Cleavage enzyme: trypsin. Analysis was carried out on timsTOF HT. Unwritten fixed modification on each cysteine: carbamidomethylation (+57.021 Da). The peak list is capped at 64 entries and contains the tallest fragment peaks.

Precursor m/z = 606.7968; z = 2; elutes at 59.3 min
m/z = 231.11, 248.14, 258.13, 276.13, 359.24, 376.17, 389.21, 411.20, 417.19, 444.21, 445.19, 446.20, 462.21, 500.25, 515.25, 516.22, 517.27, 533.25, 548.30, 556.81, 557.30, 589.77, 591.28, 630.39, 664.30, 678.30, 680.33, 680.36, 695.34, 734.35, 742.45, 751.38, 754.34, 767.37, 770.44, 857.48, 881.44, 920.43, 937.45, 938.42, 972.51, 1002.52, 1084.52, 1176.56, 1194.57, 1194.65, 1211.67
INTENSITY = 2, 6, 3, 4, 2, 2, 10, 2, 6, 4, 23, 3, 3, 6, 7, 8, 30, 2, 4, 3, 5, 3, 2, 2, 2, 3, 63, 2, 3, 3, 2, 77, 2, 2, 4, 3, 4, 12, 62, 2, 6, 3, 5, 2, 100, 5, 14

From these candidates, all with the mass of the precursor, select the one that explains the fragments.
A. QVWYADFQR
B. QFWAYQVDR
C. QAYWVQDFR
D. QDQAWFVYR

B.

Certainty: almost certain, 99%
Labelled peaks:
- a2, 248.14
- b2-H2O, 258.13
- b2, 276.13
- y3, 389.21
- b3-H2O, 444.21
- b3-NH3, 445.19
- b3, 462.21
- y4-NH3, 500.25
- b4-NH3, 516.22
- y4, 517.27
- b4, 533.25
- b5-H2O, 678.30
- y5, 680.33
- y6-NH3, 734.35
- y6, 751.38
- y7-NH3, 920.43
- y7, 937.45
- y8, 1084.52